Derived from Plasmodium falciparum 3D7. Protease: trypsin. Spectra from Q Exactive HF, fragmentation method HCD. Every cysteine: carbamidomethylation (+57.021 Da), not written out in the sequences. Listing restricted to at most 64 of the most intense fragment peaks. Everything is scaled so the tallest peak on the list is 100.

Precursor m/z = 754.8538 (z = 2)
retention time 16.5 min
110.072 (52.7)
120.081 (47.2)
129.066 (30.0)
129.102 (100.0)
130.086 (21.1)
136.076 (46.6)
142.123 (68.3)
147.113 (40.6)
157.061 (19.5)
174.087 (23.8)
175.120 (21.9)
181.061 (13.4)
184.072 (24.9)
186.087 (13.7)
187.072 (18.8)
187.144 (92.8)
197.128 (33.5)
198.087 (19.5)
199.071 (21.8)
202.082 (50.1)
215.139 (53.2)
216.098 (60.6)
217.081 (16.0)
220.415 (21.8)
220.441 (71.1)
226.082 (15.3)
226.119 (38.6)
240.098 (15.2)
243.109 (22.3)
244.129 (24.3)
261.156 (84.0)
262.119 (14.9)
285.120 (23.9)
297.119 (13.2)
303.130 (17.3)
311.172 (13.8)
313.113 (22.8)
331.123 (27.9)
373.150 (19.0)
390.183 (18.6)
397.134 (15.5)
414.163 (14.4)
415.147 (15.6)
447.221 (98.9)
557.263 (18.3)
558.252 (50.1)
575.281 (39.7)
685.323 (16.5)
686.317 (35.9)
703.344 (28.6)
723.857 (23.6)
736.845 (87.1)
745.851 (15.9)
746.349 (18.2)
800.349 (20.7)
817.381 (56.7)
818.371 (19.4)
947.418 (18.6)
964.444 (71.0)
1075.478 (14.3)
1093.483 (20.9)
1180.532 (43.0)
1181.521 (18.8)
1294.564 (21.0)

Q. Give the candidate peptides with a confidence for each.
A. ITNSEFNQQGENK
Confidence in the match: 99%

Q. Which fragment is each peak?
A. 147.113: y1, 261.156: y2, 447.221: y4, 575.281: y5, 703.344: y6, 817.381: y7, 964.444: y8, 1093.483: y9, 1180.532: y10, 1294.564: y11, 215.139: b2, 129.102: y1-H2O, 130.086: y1-NH3, 244.129: y2-NH3, 557.263: y5-H2O, 558.252: y5-NH3, 685.323: y6-H2O, 686.317: y6-NH3, 800.349: y7-NH3, 947.418: y8-NH3, 1075.478: y9-H2O, 197.128: b2-H2O, 311.172: b3-H2O, 187.144: a2, 745.851: precursor-H2O++, 746.349: precursor-NH3++, 174.087: NS-CO internal, 184.072: NS-H2O internal, 186.087: QG internal, 187.072: GE internal, 198.087: TN-H2O internal, 199.071: SE-H2O internal, 202.082: NS internal, 216.098: TN internal, 217.081: SE internal, 243.109: NQ internal, 262.119: FN internal, 285.120: TNS-H2O internal, 303.130: TNS internal, 313.113: NSE-H2O internal, 331.123: NSE internal, 120.081: immonium F

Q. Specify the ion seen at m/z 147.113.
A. The signal at m/z 147.113 is annotated y1: the last residue (K), charge 1+.

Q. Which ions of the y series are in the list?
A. y1, y2, y4, y5, y6, y7, y8, y9, y10 and y11.